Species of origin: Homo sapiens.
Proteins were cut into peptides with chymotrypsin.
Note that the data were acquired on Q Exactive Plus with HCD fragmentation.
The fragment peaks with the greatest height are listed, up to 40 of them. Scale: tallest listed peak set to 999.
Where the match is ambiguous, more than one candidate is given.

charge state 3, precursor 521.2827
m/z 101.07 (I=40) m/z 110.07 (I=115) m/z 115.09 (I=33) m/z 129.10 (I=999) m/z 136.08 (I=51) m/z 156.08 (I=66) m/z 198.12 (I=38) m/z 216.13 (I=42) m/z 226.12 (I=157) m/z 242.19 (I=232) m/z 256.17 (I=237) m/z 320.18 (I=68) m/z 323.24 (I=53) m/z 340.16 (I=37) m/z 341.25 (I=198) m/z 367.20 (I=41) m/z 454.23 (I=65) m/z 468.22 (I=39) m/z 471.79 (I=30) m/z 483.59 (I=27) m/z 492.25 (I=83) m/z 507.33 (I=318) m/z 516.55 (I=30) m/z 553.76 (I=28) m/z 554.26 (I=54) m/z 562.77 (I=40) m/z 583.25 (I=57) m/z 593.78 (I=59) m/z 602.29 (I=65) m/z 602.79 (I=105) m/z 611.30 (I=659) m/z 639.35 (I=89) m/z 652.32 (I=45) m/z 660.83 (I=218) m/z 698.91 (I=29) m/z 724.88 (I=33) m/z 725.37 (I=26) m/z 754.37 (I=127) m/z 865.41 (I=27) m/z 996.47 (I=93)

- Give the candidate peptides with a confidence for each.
  IKVPQNQN[Deamidated]GKSKGY (confidence 0.99)

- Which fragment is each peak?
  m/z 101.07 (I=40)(Q immonium) m/z 110.07 (I=115)(unassigned) m/z 115.09 (I=33)(unassigned) m/z 129.10 (I=999)(unassigned) m/z 136.08 (I=51)(Y immonium) m/z 156.08 (I=66)(unassigned) m/z 198.12 (I=38)(int. PQ-CO) m/z 216.13 (I=42)(int. KS) m/z 226.12 (I=157)(int. PQ) m/z 242.19 (I=232)(b2) m/z 256.17 (I=237)(unassigned) m/z 320.18 (I=68)(y6^2) m/z 323.24 (I=53)(b3-H2O) m/z 340.16 (I=37)(int. PQN) m/z 341.25 (I=198)(b3) m/z 367.20 (I=41)(y3) m/z 454.23 (I=65)(y4) m/z 468.22 (I=39)(int. PQNQ) m/z 471.79 (I=30)(unassigned) m/z 483.59 (I=27)(y13^3) m/z 492.25 (I=83)(unassigned) m/z 507.33 (I=318)(unassigned) m/z 516.55 (I=30)(unassigned) m/z 553.76 (I=28)(y10-H2O^2) m/z 554.26 (I=54)(y10-NH3^2) m/z 562.77 (I=40)(y10^2) m/z 583.25 (I=57)(int. PQNQN[Deamidated]) m/z 593.78 (I=59)(unassigned) m/z 602.29 (I=65)(y11-H2O^2) m/z 602.79 (I=105)(y11-NH3^2) m/z 611.30 (I=659)(y11^2) m/z 639.35 (I=89)(y6) m/z 652.32 (I=45)(y12-NH3^2) m/z 660.83 (I=218)(y12^2) m/z 698.91 (I=29)(unassigned) m/z 724.88 (I=33)(y13^2) m/z 725.37 (I=26)(unassigned) m/z 754.37 (I=127)(y7) m/z 865.41 (I=27)(y8-NH3) m/z 996.47 (I=93)(y9)